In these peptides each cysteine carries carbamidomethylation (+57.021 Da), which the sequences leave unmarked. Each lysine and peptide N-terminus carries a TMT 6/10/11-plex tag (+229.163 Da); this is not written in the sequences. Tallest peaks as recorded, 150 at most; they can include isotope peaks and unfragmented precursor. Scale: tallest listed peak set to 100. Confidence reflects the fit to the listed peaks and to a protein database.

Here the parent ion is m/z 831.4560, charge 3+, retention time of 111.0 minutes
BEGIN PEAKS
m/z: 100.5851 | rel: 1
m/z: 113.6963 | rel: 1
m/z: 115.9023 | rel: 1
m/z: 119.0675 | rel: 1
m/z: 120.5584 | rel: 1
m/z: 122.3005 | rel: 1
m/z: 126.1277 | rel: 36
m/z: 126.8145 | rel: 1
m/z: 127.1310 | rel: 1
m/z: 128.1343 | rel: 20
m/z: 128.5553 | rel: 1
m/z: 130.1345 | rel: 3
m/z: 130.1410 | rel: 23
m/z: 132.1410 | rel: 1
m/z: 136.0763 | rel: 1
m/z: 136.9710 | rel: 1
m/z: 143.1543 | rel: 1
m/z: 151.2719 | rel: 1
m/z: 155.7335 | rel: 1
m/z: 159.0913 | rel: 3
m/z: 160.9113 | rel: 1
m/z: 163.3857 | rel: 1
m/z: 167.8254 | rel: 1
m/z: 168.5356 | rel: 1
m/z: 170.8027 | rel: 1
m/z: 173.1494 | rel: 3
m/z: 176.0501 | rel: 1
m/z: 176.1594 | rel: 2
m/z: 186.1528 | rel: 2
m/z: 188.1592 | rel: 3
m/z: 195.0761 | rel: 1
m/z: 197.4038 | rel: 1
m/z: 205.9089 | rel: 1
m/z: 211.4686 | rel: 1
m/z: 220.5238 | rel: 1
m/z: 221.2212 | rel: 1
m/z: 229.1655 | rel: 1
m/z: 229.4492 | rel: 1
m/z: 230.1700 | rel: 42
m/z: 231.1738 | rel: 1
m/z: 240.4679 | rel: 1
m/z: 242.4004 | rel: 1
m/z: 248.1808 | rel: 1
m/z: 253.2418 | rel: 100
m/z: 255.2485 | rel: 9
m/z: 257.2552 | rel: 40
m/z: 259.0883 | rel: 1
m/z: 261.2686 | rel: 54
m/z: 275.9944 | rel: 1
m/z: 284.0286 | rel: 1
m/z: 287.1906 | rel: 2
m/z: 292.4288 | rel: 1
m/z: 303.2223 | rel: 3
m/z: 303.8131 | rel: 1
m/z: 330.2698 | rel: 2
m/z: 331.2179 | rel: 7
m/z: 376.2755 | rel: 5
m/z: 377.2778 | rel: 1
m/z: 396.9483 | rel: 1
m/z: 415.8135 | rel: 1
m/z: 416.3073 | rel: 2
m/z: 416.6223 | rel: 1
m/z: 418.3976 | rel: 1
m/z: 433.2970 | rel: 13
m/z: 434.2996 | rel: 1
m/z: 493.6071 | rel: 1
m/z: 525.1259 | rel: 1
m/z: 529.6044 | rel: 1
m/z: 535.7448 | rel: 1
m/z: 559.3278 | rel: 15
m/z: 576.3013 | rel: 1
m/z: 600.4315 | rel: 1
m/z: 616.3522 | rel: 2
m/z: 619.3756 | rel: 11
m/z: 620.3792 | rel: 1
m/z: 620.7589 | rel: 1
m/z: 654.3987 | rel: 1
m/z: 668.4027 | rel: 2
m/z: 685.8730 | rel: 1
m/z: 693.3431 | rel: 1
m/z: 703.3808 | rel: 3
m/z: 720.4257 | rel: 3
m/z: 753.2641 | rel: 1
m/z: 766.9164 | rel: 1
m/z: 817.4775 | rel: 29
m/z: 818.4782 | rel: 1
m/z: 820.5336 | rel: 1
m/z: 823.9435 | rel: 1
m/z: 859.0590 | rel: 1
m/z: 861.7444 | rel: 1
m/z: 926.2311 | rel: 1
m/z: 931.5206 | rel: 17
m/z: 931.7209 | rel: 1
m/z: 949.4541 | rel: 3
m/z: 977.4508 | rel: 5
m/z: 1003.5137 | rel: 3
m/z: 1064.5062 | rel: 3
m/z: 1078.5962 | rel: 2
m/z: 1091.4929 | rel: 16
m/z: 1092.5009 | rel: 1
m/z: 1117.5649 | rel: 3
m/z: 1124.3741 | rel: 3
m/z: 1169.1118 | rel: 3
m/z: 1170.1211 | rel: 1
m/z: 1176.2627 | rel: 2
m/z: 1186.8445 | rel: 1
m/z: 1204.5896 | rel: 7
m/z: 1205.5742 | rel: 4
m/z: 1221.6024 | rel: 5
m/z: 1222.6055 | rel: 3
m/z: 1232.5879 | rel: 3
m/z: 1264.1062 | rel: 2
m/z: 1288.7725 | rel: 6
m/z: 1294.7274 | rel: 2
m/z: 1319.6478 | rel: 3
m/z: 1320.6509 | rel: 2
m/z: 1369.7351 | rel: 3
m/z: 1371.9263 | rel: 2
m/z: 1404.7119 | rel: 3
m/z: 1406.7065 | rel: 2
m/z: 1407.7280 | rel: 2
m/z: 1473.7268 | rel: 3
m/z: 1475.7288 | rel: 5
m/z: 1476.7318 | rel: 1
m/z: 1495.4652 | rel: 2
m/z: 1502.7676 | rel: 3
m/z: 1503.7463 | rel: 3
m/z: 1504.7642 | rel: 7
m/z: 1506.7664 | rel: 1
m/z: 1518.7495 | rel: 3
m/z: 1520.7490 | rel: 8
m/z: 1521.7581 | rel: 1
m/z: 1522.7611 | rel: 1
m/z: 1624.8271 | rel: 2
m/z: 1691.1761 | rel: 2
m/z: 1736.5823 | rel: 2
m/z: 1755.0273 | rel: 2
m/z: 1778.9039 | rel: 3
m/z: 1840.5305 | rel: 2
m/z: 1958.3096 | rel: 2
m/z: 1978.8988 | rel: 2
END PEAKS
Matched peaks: y1 = 376.2755, y2 = 433.2970, y3 = 619.3756, y4 = 720.4257, y5 = 817.4775, y6 = 931.5206, y7 = 1288.7725, b1 = 331.2179, b3 = 559.3278, b4 = 616.3522, b5 = 703.3808, b7 = 977.4508, b8 = 1091.4929, b9 = 1204.5896, a1 = 303.2223, a2 = 416.3073, a7 = 949.4541, W immonium = 159.0913, whole tag = 230.1700, reporter = 126.1277, reporter = 127.1310, reporter = 128.1343, reporter = 130.1345, reporter = 130.1410, whole tag iso1 = 231.1738, y1 iso1 = 377.2778, y2 iso1 = 434.2996, y3 iso1 = 620.3792, y5 iso1 = 818.4782, b8 iso1 = 1092.5009
Rank 1: TIDGSCNNLKNPTWGK, very high, 99%
Calculated mass: 2491.3462 Da
Precursor error: -0.0 ppm
Organism: Mytilus galloprovincialis
Neutral mass: 2491.346 Da

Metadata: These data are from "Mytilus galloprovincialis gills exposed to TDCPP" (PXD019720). Sample: Mytilus galloprovincialis. Sample details: run type: fraction series; material: gills; mixed conditions: control, solvent control (acetone) and TDCPP 10 µg/L at 7 and 28 days; extract: high pH reversed-phase peptide fraction; fraction: fraction 7. Cleavage enzyme: trypsin. The peptides were measured on LTQ Orbitrap Elite.